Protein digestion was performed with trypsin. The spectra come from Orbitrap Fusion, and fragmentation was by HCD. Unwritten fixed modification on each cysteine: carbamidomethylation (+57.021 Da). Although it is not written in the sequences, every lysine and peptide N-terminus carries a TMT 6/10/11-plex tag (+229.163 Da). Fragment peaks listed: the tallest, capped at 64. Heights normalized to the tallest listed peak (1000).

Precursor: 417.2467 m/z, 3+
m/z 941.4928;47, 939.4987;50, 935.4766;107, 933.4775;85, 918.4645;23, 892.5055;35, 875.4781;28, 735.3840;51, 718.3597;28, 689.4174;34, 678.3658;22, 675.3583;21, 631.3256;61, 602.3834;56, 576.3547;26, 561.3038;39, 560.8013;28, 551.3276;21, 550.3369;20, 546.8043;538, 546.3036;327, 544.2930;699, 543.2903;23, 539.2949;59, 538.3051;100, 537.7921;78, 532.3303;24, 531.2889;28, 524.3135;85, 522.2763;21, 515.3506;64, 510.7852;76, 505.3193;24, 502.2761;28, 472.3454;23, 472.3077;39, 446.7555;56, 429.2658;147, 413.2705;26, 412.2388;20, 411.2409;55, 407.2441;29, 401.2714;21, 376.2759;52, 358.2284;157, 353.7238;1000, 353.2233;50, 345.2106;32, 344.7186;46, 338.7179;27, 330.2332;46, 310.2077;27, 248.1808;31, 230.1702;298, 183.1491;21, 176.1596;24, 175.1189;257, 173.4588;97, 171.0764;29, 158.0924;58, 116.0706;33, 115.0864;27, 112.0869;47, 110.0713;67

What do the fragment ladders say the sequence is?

Precursor m/z 417.2467 at 3+ works out to 1248.718 Da neutral mass.

Stepping through the b ions from the N-terminus, beginning from a proton (1.007):
b1 358.2284: +357.2211 = Q with the terminal +229.16
b2 429.2658: +71.0374 = A
b3 544.2930: +115.0272 = D
b4 631.3256: +87.0326 = S
b5 718.3597: +87.0341 = S
Step from the last b ion to MH+ less water: 513.36 = perhaps K(+229.16) + R (order unknown)

Putting the steps together: QADSS{513.36}. This is not a full sequence.

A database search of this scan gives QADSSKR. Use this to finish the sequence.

513.36 = K(tmt)R (calculated 513.359)
The whole peptide comes to 1248.719 Da, against 1248.718 measured.

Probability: 0.99
Peaks accounted for: 112.0869 (immonium R-NH3); 158.0924 (y(1)-NH3); 175.1189 (y(1)); 230.1702 (intact tag); 310.2077 (y(3)^2); 330.2332 (a(1)); 344.7186 (y(4)-H2O^2); 345.2106 (y(4)-NH3^2); 353.7238 (y(4)^2); 358.2284 (b(1)); 401.2714 (a(2)); 411.2409 (y(5)^2); 412.2388 (b(2)-NH3); 429.2658 (b(2)); 446.7555 (y(6)^2); 515.3506 (y(2)-NH3); 532.3303 (int(SSK)); 544.2930 (b(3)); 602.3834 (y(3)-NH3); 631.3256 (b(4)); 689.4174 (y(4)-NH3); 718.3597 (b(5)); 875.4781 (y(6)-NH3); 892.5055 (y(6))